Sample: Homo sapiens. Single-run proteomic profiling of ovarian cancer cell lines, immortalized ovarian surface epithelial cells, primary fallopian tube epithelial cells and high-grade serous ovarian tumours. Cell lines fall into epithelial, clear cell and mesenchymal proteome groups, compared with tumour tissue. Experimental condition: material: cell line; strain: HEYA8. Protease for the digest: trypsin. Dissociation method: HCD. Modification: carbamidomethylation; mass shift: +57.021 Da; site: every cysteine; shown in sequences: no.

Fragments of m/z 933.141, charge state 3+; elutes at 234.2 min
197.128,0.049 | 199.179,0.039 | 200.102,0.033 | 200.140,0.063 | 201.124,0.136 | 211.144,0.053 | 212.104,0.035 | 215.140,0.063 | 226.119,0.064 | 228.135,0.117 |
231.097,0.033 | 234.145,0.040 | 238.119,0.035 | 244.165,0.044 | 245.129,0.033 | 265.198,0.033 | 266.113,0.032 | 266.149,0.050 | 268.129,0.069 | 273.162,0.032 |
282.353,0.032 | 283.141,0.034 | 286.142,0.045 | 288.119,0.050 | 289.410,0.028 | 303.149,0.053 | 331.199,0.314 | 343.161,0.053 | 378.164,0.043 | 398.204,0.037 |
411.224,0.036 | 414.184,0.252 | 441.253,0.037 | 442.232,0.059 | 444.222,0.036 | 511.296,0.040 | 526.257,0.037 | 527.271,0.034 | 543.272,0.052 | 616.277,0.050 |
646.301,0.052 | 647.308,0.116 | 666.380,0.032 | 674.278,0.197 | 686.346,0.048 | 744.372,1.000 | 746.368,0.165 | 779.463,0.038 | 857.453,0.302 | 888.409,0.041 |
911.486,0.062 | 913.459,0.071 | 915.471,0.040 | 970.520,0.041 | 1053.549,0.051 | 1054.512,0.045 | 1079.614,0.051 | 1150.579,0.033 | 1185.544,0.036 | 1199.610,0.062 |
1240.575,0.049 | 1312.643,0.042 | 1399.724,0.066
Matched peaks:
b2-H2O	197.13
int. NI-CO	200.14
int. IS	201.12
int. LP	211.14
b2	215.14
int. QP	226.12
int. NI	228.14
y2	234.15
int. PST-H2O	268.13
int. PST	286.14
y3	331.20
int. LDN	343.16
int. PSVN	398.20
y4-H2O	441.25
y4-NH3	442.23
y6	647.31
int. PSTWSD	674.28
b6	686.35
y7	744.37
y8	857.45
b8	888.41
y11	1199.61
y13	1399.72
Sequence: TLPSTWSDPSVNISLDNLLPGMQPSK
Probability: 90%
Modifications: none; Molecular formula: C123H197N31O41S; Calculated mass: 2796.4004 Da; Neutral mass: 2796.401 Da; Residues whose order the peaks leave open: T1-L2, P3-W6, S7-D8, P9-I13, S14-L15, D16-L18, G21-Q23, S25-K26